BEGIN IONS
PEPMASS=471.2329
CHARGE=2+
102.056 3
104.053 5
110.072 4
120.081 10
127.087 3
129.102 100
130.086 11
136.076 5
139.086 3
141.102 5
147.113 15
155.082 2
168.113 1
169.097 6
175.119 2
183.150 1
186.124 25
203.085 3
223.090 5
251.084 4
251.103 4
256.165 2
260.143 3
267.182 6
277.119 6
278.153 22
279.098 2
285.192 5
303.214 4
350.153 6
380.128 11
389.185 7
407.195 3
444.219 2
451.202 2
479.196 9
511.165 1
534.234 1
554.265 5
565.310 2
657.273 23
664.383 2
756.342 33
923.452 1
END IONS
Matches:
1. GKVCFEMK (prob. 0.99)
Mods: none | Formula: C41H68N10O11S2 | Monoisotopic mass: 940.4510 Da | Share of listed intensity explained: 87% | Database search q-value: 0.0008 | Protein match: Heterogeneous nuclear ribonucleoprotein U (HNRNPU, Q00839) | Residues: 332-339 | Measured neutral mass: 940.451 Da | Order not shown by the fragments: G1-K2
Marked peaks:
mz,ion
102.056,Imm-E
104.053,Imm-M
120.081,Imm-F
129.102,y1-H2O+
130.086,y1-NH3+
147.113,y1+
168.113,b2-H2O+
169.097,b2-NH3+
186.124,b2+
203.085,int(VC)
223.090,int(CF-CO)
251.084,int(CF)
260.143,y2-H2O+
267.182,b3-H2O+
277.119,int(FE)
278.153,y2+
285.192,b3+
350.153,int(VCF)
380.128,int(CFE)
389.185,y3-H2O+
407.195,y3+
479.196,int(VCFE)
511.165,int(CFEM)
554.265,y4+
657.273,y5+
756.342,y6+

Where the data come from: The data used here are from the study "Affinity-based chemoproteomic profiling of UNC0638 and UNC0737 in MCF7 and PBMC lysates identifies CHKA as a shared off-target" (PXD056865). The sample was sourced from Homo sapiens. Recorded for this sample: strain: MCF7; material: whole cell lysate; extract: affinity pull-down on immobilised UNC0965 (biotinylated UNC0638). The protease here was trypsin. Spectrometer: Q Exactive. These are deconvoluted peaks, so an ion of higher charge, the precursor included, can appear at its 1+ m/z.